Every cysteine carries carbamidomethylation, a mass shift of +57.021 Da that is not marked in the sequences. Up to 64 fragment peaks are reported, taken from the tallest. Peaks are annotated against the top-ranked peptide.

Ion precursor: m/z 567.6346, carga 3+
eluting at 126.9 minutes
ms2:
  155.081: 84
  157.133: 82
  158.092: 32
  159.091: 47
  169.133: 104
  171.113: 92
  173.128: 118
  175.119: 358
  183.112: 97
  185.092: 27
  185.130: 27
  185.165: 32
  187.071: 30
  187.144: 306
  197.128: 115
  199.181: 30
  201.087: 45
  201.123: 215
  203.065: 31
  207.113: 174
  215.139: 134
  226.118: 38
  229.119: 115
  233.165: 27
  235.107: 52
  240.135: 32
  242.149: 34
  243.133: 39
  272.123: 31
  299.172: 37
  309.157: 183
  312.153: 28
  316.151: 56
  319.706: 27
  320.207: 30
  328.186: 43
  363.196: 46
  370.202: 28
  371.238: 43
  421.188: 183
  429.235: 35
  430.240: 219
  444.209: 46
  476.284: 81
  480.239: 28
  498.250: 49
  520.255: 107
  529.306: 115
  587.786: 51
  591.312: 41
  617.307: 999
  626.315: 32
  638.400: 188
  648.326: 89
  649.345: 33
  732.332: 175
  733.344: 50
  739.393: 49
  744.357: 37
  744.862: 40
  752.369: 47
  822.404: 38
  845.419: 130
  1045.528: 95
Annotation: 158.092 [y1-NH3] | 175.119 [y1] | 242.149 [b3] | 309.157 [y5++] | 312.153 [internal DPV] | 316.151 [internal ISD] | 328.186 [internal DIV] | 421.188 [y3] | 429.235 [internal ISDI] | 444.209 [b5] | 520.255 [y4] | 617.307 [y5] | 732.332 [y6] | 739.393 [b8-H2O] | 845.419 [y7] | 1045.528 [y9]
Candidate sequences:
1. AGISDIVTVIDPVMDR - very strong
PTMs: none
Elemental formula: C73H125N19O25S
Calculated mass: 1699.8815 Da
Matched intensity: 42%
From protein: Acyl-homoserine-lactone synthase (SPO2287, Q5LR44)
Protein positions: 138-153
Precursor neutral mass: 1699.882 Da
Residues the ladder does not order: A1-I3, S4-D5, I6-V7, T8-V9, M14-D15

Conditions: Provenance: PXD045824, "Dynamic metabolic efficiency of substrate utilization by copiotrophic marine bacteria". The study's record names Alteromonas macleodii and Ruegeria pomeroyi DSS-3. Proteins were cut into peptides with trypsin. Acquisition was done on Orbitrap Fusion.